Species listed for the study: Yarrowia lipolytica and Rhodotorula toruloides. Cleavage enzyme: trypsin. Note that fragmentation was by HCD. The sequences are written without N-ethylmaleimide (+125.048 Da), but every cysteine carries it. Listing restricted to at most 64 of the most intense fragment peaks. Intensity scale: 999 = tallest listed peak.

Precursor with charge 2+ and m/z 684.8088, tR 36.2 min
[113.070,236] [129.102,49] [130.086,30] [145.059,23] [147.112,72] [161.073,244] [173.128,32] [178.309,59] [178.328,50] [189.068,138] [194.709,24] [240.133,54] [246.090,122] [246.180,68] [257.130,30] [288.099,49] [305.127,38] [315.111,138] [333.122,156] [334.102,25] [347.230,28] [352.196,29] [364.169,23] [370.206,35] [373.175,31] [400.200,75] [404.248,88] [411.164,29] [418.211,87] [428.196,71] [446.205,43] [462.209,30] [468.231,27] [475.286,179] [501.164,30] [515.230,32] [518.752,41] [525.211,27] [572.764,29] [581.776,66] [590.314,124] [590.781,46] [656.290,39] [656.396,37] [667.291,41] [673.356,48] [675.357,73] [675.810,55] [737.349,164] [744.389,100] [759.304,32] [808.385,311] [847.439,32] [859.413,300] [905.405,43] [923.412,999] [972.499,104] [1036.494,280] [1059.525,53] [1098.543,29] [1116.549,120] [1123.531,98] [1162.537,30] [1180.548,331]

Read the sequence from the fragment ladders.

The neutral mass of the precursor (m/z 684.8088, 2+) is 1367.603 Da.

y ions, from the C-terminus, starting at water plus a proton (19.018):
y1 147.112: +128.094 = K
y2 246.180: +99.068 = V
y3 347.230: +101.050 = T
y4 404.248: +57.018 = G
y5 475.286: +71.038 = A
y6 590.314: +115.028 = D
y7 737.349: +147.035 = M(+15.99)
y8 808.385: +71.036 = A
y9 923.412: +115.027 = D
y10 1036.494: +113.082 = L/I
y11 1123.531: +87.037 = S
y12 1180.548: +57.017 = G
Last y ion to whole peptide (MH+): 188.06 = a mass that would fit G + M, or S + T

Reading from the N-terminal end, the b series starts at a proton (1.007):
b2 189.068: +188.061 = a mass that would fit G + M, or S + T
b3 246.090: +57.022 = G
b4 333.122: +87.032 = S
b5 446.205: +113.083 = L/I

From these steps alone: {188.061}GSLDAM[+15.9949]DAGTVK. L is written for L/I.

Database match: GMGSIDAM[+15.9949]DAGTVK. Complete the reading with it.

Gap 188.061 -> GM (188.062)
The peptide's calculated mass is 1367.606 Da.

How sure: confident, 99%
Ions assigned: 129.10 -> y1-18; 130.09 -> y1-17; 145.06 -> internal GS; 147.11 -> y1; 161.07 -> a2; 189.07 -> b2; 246.09 -> b3; 246.18 -> y2; 305.13 -> a4; 315.11 -> b4-18; 333.12 -> b4; 347.23 -> y3; 404.25 -> y4; 418.21 -> a5; 428.20 -> b5-18; 446.21 -> b5; 462.21 -> y9^2; 475.29 -> y5; 518.75 -> y10^2; 581.78 -> y12-18^2; 590.31 -> y6; 590.78 -> y12^2; 675.81 -> parent-18^2; 737.35 -> y7; 744.39 -> y8-64; 808.39 -> y8; 859.41 -> y9-64; 905.41 -> y9-18; 923.41 -> y9; 972.50 -> y10-64; 1036.49 -> y10; 1059.53 -> y11-64; 1116.55 -> y12-64; 1123.53 -> y11; 1162.54 -> y12-18; 1180.55 -> y12